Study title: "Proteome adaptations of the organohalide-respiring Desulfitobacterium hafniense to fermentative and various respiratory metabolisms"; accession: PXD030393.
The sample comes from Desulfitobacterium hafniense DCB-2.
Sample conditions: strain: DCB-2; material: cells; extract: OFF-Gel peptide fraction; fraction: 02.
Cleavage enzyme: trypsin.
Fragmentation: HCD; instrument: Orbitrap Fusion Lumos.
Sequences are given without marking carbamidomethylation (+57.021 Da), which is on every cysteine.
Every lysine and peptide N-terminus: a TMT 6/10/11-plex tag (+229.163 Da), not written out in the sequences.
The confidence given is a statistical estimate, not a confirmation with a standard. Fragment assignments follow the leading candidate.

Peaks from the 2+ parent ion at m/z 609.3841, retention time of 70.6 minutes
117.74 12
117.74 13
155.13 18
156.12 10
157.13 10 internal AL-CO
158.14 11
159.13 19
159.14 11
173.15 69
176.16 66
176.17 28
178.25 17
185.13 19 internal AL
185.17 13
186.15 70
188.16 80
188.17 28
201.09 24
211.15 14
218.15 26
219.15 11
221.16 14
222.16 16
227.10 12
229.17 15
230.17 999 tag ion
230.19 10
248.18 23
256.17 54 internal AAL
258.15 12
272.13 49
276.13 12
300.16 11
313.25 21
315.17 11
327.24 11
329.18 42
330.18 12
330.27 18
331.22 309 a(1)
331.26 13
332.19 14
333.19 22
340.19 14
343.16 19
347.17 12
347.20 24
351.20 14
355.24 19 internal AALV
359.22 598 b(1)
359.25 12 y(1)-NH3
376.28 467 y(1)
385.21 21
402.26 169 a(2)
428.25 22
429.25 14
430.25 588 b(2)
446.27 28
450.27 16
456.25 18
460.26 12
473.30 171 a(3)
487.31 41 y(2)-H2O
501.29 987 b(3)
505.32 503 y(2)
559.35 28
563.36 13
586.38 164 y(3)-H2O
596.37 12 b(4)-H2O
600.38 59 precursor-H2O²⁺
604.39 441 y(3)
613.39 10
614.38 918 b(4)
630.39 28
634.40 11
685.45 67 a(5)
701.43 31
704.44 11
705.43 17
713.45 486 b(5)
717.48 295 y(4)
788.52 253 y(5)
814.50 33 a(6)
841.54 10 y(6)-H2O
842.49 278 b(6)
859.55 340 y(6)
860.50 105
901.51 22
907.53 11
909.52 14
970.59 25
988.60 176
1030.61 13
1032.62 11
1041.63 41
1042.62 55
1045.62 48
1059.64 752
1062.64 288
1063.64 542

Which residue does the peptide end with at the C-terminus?
Lysine (K).

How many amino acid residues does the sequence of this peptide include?
Length: 7 residues.

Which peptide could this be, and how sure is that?
EAALVEK
Assignment confidence: 0.99

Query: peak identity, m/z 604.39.
m/z 604.39 = y(3); the last 3 residues (VEK), charge 1+.